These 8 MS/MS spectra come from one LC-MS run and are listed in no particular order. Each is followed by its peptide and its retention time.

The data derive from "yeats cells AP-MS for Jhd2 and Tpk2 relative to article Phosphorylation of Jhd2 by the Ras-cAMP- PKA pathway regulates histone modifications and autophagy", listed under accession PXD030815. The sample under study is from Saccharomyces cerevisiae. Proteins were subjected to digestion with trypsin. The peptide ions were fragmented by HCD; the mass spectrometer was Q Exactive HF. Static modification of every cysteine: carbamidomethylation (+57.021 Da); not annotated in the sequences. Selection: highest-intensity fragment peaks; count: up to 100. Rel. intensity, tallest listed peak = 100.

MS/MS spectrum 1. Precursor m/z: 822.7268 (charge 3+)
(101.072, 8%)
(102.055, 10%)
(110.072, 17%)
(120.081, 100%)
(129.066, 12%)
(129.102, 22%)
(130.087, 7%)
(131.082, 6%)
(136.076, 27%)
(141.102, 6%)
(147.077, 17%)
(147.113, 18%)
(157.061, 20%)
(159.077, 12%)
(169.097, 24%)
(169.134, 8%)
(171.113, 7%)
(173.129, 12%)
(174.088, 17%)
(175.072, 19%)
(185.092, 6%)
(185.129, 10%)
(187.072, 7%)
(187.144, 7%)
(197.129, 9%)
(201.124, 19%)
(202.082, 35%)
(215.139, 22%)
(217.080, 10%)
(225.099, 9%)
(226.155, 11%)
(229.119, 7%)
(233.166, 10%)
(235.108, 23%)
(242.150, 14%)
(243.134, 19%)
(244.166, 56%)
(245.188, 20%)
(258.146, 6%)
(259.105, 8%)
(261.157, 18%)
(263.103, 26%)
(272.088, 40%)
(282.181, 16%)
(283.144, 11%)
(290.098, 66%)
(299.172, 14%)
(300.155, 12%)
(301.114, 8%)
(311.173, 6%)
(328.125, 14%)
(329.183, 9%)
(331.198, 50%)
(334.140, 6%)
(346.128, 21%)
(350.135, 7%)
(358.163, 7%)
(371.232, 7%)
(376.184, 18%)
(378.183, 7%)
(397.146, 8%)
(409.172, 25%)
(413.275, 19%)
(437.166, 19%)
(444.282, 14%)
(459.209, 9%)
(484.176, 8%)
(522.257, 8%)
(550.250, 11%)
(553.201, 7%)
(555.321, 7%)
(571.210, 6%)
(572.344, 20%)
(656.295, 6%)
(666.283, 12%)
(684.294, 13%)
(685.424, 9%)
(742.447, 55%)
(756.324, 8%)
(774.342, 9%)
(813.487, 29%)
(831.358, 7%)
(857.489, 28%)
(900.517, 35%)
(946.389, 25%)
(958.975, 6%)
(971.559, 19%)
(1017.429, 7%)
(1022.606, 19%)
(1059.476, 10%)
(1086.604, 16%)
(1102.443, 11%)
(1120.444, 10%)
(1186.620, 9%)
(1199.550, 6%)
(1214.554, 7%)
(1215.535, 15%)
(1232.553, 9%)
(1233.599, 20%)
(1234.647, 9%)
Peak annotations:
147.113  y1
244.166  y2
331.198  y3
444.282  y4
572.344  y5
685.424  y6
742.447  y7
813.487  y8
900.517  y9
971.559  y10
958.975  y19^2
175.072  b2
290.098  b3
437.166  b4
550.250  b5
946.389  b9
1120.444  b11
129.102  y1-H2O
130.087  y1-NH3
226.155  y2-H2O
157.061  b2-H2O
272.088  b3-H2O
1102.443  b11-H2O
1215.535  b12-H2O
147.077  a2
409.172  a4
522.257  a5
1233.599  precursor^2
129.066  internal AG
131.082  internal AS-CO
159.077  internal AS
171.113  internal LG
173.129  internal SI-CO
185.092  internal SP
187.072  internal DA
201.124  internal SI
225.099  internal SH
235.108  internal DF-CO
242.150  internal IQ
263.103  internal DF
299.172  internal GIQ
311.173  internal QLS-H2O
329.183  internal QLS
334.140  internal FDA
350.135  internal SDF
376.184  internal DFL
397.146  internal GDSH
101.072  imm Q
110.072  imm H
120.081  imm F
Leading candidate: SSDFLGDSHSSIFDASAGIQLSPK
Posterior probability: 0.99
Alternative assignments: n/a
RT: 54.6 min

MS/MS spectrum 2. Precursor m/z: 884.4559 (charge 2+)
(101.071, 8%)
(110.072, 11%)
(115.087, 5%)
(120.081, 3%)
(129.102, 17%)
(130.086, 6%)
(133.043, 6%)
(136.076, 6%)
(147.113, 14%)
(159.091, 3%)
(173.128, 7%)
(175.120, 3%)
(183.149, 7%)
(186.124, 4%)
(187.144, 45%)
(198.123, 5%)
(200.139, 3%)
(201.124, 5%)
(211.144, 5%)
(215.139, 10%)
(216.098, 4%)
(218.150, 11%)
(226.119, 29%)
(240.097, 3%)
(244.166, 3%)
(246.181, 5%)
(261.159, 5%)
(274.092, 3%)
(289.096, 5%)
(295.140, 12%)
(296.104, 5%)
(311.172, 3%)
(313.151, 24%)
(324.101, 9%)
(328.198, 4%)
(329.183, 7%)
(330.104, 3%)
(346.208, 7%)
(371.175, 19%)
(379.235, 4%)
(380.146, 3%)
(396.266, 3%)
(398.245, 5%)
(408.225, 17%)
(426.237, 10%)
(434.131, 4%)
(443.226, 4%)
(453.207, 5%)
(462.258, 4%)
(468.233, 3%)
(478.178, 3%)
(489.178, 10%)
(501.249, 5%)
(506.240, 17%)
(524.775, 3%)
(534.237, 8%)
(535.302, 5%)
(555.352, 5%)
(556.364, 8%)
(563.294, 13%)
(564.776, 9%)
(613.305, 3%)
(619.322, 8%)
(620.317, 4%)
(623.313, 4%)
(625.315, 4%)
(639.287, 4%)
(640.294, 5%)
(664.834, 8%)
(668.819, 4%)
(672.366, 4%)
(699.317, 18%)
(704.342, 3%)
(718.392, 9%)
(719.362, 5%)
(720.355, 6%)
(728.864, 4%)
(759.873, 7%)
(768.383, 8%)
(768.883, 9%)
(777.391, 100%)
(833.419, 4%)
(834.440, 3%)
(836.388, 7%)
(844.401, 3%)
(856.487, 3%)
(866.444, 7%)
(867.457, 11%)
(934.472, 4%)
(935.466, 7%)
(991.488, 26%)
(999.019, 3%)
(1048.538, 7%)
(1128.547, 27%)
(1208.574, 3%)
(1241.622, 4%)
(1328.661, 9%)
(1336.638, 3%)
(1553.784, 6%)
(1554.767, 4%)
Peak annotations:
147.113  y1
218.150  y2
346.208  y3
506.240  y4
619.322  y5
718.392  y6
833.419  y7
934.472  y8
991.488  y9
1128.547  y10
564.776  y10^2
1241.622  y11
1328.661  y12
664.834  y12^2
728.864  y13^2
1553.784  y14
777.391  y14^2
215.139  b2
834.440  b8
129.102  y1-H2O
130.086  y1-NH3
200.139  y2-H2O
201.124  y2-NH3
328.198  y3-H2O
329.183  y3-NH3
720.355  y13-NH3^2
768.383  y14-H2O^2
768.883  y14-NH3^2
187.144  a2
183.149  internal IP-CO
198.123  internal PQ-CO
211.144  internal IP
216.098  internal QS
226.119  internal PQ
289.096  internal CQ
295.140  internal PQS-H2O
313.151  internal PQS
426.237  internal IPQS
501.249  internal VLCQ
563.294  internal PQSIH
620.317  internal PQSIHG
101.071  imm Q
110.072  imm H
133.043  imm C(cam)
Leading candidate: TIPQSIHGTDVLCQAK
Posterior probability: 0.99
Alternative assignments: n/a
RT: 16.6 min

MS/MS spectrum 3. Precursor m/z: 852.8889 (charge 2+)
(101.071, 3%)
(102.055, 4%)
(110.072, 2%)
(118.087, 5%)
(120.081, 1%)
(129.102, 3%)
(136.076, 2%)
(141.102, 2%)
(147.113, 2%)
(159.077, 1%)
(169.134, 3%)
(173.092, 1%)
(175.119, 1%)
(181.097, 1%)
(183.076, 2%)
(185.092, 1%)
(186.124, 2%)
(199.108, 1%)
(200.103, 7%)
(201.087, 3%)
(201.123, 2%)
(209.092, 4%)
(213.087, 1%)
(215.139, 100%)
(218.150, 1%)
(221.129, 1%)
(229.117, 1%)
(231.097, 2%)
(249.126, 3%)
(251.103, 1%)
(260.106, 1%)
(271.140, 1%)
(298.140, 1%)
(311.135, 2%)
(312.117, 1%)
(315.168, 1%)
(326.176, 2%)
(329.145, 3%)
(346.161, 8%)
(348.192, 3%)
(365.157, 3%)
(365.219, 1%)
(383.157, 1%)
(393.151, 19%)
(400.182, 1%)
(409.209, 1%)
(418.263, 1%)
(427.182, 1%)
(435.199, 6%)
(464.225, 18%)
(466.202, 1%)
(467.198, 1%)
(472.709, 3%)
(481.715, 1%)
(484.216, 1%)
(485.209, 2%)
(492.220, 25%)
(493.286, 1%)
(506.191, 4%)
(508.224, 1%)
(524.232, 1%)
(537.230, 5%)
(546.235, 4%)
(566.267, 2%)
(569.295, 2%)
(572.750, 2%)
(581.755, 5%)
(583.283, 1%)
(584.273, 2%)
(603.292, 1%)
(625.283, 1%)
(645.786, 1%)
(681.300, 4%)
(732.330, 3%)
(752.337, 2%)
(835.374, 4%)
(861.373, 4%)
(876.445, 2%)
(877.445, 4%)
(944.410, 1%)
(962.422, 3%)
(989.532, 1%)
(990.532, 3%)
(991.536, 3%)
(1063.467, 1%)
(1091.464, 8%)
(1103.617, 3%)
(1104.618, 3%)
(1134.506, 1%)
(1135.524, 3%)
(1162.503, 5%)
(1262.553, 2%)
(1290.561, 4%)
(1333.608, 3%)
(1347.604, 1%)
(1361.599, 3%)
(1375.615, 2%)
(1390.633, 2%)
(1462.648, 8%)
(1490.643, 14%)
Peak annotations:
118.087  y1
215.139  y2
435.199  b3
603.292  b5
732.330  b6
861.373  b7
962.422  b8
481.715  b8^2
1091.464  b9
546.235  b9^2
1162.503  b10
581.755  b10^2
1290.561  b11
645.786  b11^2
1361.599  b12
681.300  b12^2
1490.643  b13
944.410  b8-H2O
472.709  b8-H2O^2
537.230  b9-H2O^2
572.750  b10-H2O^2
251.103  a2
1063.467  a9
1134.506  a10
1333.608  a12
1462.648  a13
173.092  internal AE-CO
183.076  internal AE-H2O
200.103  internal AQ
201.087  internal AE
213.087  internal ET-H2O
231.097  internal ET
271.140  internal AQA
298.140  internal PAE
311.135  internal EAQ-H2O
329.145  internal EAQ
400.182  internal EAQA
427.182  internal PAEE
101.071  imm Q
102.055  imm E
136.076  imm Y
Leading candidate: DYRPAEETEAQAEPV
Posterior probability: 0.99
Alternative assignments: n/a
RT: 17.1 min

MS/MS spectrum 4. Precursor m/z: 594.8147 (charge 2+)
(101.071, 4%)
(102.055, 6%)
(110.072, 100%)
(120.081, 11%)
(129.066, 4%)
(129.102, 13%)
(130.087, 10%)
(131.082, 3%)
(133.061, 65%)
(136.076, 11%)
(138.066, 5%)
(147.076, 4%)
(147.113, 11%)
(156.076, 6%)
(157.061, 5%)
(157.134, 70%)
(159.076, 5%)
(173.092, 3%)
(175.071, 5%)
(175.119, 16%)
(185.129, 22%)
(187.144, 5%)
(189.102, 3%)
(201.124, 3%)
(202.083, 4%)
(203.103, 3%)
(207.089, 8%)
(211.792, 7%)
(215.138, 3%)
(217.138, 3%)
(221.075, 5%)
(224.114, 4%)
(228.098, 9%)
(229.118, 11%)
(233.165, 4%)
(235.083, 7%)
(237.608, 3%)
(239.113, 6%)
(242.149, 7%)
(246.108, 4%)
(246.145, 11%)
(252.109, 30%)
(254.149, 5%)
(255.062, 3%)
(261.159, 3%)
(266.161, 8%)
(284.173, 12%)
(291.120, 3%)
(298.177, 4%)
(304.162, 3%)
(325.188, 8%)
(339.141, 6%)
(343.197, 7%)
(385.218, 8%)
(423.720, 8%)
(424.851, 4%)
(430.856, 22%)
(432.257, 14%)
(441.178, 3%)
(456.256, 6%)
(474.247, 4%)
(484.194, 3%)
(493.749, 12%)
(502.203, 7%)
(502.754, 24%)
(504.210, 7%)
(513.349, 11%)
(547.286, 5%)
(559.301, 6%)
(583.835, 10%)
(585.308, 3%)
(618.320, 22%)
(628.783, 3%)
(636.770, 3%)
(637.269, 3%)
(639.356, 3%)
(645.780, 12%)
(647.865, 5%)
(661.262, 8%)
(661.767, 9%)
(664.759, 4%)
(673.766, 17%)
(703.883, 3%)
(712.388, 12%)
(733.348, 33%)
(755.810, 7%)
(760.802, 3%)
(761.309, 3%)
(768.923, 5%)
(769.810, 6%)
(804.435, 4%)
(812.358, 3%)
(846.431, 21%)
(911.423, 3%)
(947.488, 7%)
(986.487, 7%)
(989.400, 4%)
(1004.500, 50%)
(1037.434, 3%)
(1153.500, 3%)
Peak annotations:
175.119  y1
304.162  y2
432.257  y3
547.286  y4
618.320  y5
733.348  y6
846.431  y7
423.720  y7^2
947.488  y8
474.247  y8^2
1004.500  y9
502.754  y9^2
559.301  y10^2
185.129  b2
242.149  b3
343.197  b4
986.487  y9-H2O
493.749  y9-H2O^2
325.188  b4-H2O
157.134  a2
102.055  imm E
Leading candidate: AIGTIDADKER
Posterior probability: 0.99
Alternative assignments: n/a
RT: 9.6 min

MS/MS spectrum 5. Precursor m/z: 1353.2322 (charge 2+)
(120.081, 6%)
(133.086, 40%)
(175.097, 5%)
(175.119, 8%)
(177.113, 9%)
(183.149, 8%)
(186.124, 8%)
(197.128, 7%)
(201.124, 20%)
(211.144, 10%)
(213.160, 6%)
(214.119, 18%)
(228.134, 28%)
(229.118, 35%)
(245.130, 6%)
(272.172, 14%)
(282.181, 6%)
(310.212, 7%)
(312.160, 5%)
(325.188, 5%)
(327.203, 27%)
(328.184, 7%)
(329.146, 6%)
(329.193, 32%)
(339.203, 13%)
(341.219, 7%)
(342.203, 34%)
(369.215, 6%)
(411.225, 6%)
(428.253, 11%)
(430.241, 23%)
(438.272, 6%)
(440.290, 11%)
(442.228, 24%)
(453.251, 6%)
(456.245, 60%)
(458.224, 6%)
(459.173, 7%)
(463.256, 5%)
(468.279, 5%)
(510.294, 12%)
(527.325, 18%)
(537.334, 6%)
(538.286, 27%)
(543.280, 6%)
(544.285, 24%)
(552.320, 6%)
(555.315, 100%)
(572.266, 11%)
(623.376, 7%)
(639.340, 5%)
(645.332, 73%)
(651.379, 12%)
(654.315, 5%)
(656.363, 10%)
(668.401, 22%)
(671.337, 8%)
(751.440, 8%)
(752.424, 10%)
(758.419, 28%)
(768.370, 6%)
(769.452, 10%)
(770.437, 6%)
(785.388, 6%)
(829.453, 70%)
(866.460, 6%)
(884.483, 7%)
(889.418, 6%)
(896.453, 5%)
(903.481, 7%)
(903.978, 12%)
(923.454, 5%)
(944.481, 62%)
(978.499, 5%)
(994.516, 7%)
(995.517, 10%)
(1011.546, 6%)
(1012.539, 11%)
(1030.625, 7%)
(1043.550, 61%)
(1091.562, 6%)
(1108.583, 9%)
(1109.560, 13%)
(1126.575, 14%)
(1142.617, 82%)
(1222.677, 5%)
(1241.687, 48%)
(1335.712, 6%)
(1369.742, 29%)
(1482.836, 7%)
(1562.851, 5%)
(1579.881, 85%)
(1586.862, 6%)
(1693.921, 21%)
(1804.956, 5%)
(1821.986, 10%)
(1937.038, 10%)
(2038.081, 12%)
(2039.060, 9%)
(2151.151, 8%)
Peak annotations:
175.119  y1
272.172  y2
329.193  y3
430.241  y4
544.285  y5
645.332  y6
758.419  y7
829.453  y8
944.481  y9
1043.550  y10
1142.617  y11
1241.687  y12
1369.742  y13
1482.836  y14
1579.881  y15
1693.921  y16
1821.986  y17
1937.038  y18
2038.081  y19
2151.151  y20
229.118  b2
342.203  b3
456.245  b4
555.315  b5
668.401  b6
769.452  b7
884.483  b8
1012.539  b9
1126.575  b10
1562.851  y15-NH3
1804.956  y17-NH3
538.286  b5-NH3
651.379  b6-NH3
751.440  b7-H2O
752.424  b7-NH3
866.460  b8-H2O
994.516  b9-H2O
995.517  b9-NH3
1108.583  b10-H2O
1109.560  b10-NH3
201.124  a2
428.253  a4
183.149  internal PI-CO
186.124  internal NV-CO
211.144  internal PI
213.160  internal VL
214.119  internal NV
228.134  internal IN
325.188  internal NPI
327.203  internal INV
339.203  internal PIQ
341.219  internal IIN
438.272  internal PIQV
440.290  internal IINV
458.224  internal LTDQ
Leading candidate: DIINVLTDQNPIQVVVDAITNTGPR
Posterior probability: 0.99
Alternative assignments: n/a
RT: 59.7 min

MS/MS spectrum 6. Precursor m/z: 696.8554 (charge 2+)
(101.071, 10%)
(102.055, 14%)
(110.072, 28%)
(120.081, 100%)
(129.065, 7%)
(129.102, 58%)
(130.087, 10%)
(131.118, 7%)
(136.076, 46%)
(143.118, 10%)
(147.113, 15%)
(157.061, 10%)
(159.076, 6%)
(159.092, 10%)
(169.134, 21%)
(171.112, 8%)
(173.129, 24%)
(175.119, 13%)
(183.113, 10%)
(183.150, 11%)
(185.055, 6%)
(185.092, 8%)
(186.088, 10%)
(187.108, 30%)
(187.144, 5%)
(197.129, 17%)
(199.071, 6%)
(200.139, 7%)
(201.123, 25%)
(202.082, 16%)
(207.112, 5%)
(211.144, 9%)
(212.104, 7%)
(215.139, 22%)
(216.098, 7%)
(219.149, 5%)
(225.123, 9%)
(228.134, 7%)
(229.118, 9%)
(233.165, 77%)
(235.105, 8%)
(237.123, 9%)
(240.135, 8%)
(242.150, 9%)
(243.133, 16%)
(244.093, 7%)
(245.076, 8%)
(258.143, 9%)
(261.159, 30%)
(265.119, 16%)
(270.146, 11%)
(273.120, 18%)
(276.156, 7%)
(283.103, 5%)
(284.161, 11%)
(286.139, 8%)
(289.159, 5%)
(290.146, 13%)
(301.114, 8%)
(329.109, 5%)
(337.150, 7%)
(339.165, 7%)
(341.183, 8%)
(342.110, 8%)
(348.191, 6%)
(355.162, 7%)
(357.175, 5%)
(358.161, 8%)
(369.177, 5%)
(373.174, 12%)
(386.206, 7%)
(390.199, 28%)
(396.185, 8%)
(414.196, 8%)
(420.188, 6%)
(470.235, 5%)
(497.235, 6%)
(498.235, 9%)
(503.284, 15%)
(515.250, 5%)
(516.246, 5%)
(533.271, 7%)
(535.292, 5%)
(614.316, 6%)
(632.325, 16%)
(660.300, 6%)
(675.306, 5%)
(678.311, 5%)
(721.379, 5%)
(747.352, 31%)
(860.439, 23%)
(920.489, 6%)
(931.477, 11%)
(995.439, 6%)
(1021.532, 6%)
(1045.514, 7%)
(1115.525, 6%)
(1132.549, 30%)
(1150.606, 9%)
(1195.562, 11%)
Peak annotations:
147.113  y1
276.156  y2
390.199  y3
503.284  y4
632.325  y5
747.352  y6
860.439  y7
931.477  y8
1045.514  y9
1132.549  y10
261.159  b2
348.191  b3
533.271  b5
129.102  y1-H2O
130.087  y1-NH3
258.143  y2-H2O
373.174  y3-NH3
614.316  y5-H2O
1115.525  y10-NH3
516.246  b5-NH3
233.165  a2
273.120  internal SNA
339.165  internal EIN-H2O
357.175  internal EIN
358.161  internal IDE
386.206  internal SNAI
414.196  internal NAID
420.188  internal FSNA
102.055  imm E
120.081  imm F
Leading candidate: LFSNAIDEINEK
Posterior probability: 0.99
Alternative assignments: n/a
RT: 31.0 min

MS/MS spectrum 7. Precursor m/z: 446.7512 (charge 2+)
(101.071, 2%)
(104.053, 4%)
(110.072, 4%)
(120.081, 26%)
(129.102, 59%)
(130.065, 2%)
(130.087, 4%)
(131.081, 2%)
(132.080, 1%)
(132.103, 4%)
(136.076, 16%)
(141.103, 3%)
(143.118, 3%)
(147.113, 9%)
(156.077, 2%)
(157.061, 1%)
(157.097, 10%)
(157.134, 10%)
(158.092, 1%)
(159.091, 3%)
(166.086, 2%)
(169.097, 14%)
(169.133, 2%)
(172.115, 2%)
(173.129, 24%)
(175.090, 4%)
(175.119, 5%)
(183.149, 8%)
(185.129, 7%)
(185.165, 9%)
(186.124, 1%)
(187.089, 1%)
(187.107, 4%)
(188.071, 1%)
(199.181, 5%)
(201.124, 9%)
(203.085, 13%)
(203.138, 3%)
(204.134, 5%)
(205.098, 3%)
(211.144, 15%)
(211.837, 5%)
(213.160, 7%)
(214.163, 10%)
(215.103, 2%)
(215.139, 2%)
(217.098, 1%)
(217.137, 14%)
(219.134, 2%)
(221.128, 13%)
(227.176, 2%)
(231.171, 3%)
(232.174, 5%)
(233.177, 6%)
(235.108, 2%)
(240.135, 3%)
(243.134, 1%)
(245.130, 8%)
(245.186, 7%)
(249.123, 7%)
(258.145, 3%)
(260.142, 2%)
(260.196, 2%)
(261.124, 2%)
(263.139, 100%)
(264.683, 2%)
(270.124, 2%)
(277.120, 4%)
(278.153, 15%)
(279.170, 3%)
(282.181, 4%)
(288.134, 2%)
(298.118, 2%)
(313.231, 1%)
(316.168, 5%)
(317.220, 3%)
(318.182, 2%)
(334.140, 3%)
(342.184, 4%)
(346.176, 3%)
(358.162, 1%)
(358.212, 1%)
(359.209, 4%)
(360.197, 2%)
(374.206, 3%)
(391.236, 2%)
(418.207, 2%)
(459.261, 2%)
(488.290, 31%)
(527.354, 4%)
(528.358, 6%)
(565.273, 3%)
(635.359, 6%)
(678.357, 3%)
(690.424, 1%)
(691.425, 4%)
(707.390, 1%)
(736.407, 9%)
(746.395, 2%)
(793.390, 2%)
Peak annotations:
147.113  y1
278.153  y2
391.236  y3
488.290  y4
635.359  y5
318.182  y5^2
736.407  y6
157.097  b2
258.145  b3
746.395  b7
130.087  y1-NH3
260.142  y2-H2O
261.124  y2-NH3
360.197  y6-NH3^2
240.135  b3-H2O
129.102  a2
342.184  internal PIM
346.176  internal TFP
358.212  internal FPI
459.261  internal TFPI
104.053  imm M
120.081  imm F
Leading candidate: GVTFPIMK
Posterior probability: 0.99
Alternative assignments: n/a
RT: 27.8 min

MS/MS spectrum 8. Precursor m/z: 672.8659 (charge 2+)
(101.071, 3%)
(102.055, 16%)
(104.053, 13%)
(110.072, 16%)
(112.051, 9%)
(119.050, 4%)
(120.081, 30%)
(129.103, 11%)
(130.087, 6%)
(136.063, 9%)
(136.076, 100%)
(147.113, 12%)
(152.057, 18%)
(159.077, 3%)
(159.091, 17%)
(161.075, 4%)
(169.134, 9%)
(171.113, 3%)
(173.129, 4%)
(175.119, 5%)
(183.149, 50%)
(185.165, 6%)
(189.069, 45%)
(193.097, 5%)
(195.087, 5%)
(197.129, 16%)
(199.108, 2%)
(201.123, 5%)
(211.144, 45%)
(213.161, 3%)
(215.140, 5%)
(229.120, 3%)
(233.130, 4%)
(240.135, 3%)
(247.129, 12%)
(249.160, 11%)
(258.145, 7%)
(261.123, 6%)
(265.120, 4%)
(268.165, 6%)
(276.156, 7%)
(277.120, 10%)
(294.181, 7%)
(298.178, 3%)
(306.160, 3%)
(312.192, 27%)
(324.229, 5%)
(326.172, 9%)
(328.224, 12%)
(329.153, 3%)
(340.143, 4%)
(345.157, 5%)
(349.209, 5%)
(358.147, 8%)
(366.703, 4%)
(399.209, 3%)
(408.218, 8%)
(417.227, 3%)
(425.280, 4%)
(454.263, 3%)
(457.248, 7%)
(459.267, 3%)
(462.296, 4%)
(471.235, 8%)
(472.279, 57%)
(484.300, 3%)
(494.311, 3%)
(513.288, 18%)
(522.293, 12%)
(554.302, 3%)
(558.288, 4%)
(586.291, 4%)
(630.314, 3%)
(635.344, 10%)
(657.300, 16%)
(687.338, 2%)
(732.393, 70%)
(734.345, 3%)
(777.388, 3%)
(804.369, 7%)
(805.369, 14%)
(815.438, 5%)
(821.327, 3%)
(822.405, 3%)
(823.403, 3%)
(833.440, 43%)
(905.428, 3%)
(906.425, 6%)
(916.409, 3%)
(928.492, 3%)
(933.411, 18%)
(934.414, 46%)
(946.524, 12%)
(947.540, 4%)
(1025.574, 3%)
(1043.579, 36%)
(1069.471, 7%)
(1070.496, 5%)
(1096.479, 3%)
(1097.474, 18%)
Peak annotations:
147.113  y1
276.156  y2
472.279  y4
635.344  y5
732.393  y6
366.703  y6^2
833.440  y7
417.227  y7^2
946.524  y8
1043.579  y9
522.293  y9^2
189.069  b2
399.209  b4
129.103  y1-H2O
130.087  y1-NH3
258.145  y2-H2O
454.263  y4-H2O
815.438  y7-H2O
408.218  y7-H2O^2
1025.574  y9-H2O
513.288  y9-H2O^2
161.075  a2
169.134  internal PV-CO
171.113  internal GL
183.149  internal LP-CO
197.129  internal PV
199.108  internal TP
201.123  internal VE-CO
211.144  internal LP
215.140  internal LT
229.120  internal VE
233.130  internal PY-CO
261.123  internal PY
268.165  internal GLP
294.181  internal PLT-H2O
312.192  internal PLT
324.229  internal LPL
326.172  internal PVE
425.280  internal LPLT
457.248  internal PYPV
586.291  internal PYPVE
102.055  imm E
104.053  imm M
136.076  imm Y
Leading candidate: MGLPLTPYPVEK
Posterior probability: 0.99
Alternative assignments: n/a
RT: 46.3 min